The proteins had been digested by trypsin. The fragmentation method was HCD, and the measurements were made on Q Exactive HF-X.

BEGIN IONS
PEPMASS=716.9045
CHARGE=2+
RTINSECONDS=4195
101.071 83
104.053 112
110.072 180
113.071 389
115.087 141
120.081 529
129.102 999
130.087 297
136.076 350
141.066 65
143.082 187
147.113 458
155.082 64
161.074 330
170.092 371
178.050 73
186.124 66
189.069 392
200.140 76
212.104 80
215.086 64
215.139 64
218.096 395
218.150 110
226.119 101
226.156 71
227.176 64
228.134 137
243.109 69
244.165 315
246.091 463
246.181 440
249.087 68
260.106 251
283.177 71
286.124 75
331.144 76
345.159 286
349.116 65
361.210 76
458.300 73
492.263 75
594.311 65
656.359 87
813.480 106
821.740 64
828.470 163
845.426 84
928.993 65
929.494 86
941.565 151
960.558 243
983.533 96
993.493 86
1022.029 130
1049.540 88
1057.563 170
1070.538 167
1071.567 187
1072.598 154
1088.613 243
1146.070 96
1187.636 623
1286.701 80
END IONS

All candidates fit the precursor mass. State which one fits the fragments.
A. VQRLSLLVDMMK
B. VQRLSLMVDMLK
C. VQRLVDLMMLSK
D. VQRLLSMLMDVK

D; VQRLLSMLMDVK. The matched b and y ions number 3 for A, 4 for B, 3 for C and 10 for D.

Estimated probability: 0.99
Fragment annotation: immonium Q 101.071, immonium M 104.053, y1-H2O 129.102, y1-NH3 130.087, y1 147.113, a2 200.140, b2 228.134, y2 246.181, y3 361.210, b10++ 594.311, b7 828.470, b8 941.565, b9 1072.598, b10 1187.636, b11 1286.701
Apparently also in the isolation window: NMVQFNLQTLPK/2 at m/z 716.88, with y2 244.165, b2 246.091, b3 345.159, y4 458.300, y7 813.480, y8 960.558, y9 1088.613